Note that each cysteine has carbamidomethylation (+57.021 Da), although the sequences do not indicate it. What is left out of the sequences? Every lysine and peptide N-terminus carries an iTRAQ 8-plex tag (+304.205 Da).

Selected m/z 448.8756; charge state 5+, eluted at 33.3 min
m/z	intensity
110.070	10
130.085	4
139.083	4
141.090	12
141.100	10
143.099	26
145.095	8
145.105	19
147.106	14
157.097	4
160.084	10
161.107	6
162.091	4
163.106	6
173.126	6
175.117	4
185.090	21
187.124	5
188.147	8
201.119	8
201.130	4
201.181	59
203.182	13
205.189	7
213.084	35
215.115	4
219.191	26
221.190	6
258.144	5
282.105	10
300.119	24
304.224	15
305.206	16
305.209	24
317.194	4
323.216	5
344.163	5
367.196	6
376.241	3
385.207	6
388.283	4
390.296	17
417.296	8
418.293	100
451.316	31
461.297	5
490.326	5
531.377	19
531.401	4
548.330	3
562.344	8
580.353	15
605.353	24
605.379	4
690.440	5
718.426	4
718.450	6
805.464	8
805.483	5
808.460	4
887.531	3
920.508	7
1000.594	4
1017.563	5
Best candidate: LIPDSIGKDIEK (prob. 99%)
PTMs: only the fixed ones
Theoretical neutral mass: 2239.3556 Da
Backbone bonds with an ion: 6 of 11
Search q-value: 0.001
Order not fixed by the main ion series: P3-G7, D9-I10
Ions assigned:
110.070	10	unassigned
130.085	4	unassigned
139.083	4	unassigned
141.090	12	unassigned
141.100	10	unassigned
143.099	26	unassigned
145.095	8	unassigned
145.105	19	unassigned
147.106	14	unassigned
157.097	4	unassigned
160.084	10	unassigned
161.107	6	unassigned
162.091	4	unassigned
163.106	6	unassigned
173.126	6	unassigned
175.117	4	unassigned
185.090	21	unassigned
187.124	5	unassigned
188.147	8	unassigned
201.119	8	unassigned
201.130	4	unassigned
201.181	59	unassigned
203.182	13	unassigned
205.189	7	unassigned
213.084	35	unassigned
215.115	4	unassigned
219.191	26	unassigned
221.190	6	unassigned
258.144	5	internal SIG
282.105	10	internal PDS-H2O
300.119	24	internal PDS
304.224	15	unassigned
305.206	16	unassigned
305.209	24	intact tag
317.194	4	unassigned
323.216	5	unassigned
344.163	5	unassigned
367.196	6	unassigned
376.241	3	unassigned
385.207	6	unassigned
388.283	4	unassigned
390.296	17	a1
417.296	8	unassigned
418.293	100	b1
451.316	31	y1
461.297	5	unassigned
490.326	5	unassigned
531.377	19	b2
531.401	4	unassigned
548.330	3	unassigned
562.344	8	y2-H2O
580.353	15	y2
605.353	24	internal GKD
605.379	4	unassigned
690.440	5	internal SIGK
718.426	4	unassigned
718.450	6	unassigned
805.464	8	unassigned
805.483	5	unassigned
808.460	4	y4
887.531	3	unassigned
920.508	7	unassigned
1000.594	4	b7
1017.563	5	unassigned

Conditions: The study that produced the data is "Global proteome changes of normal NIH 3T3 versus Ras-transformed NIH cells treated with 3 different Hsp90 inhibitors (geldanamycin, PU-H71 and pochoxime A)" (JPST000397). Biological source: Mus musculus. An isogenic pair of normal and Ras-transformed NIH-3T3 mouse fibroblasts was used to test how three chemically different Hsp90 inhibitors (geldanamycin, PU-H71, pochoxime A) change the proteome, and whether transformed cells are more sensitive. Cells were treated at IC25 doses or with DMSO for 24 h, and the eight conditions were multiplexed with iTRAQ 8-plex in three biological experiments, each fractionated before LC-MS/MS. Sample details: material: cultured fibroblast cells; time: 24 h treatment; medium: DMEM with 10% fetal bovine serum; mixed in run: normal NIH-3T3 and Ras-transformed NIH-3T3 cells treated with vehicle (DMSO), geldanamycin, PU-H71 or pochoxime A. The protein sample was treated with trypsin for digestion. Note that the instrument was TripleTOF 5600.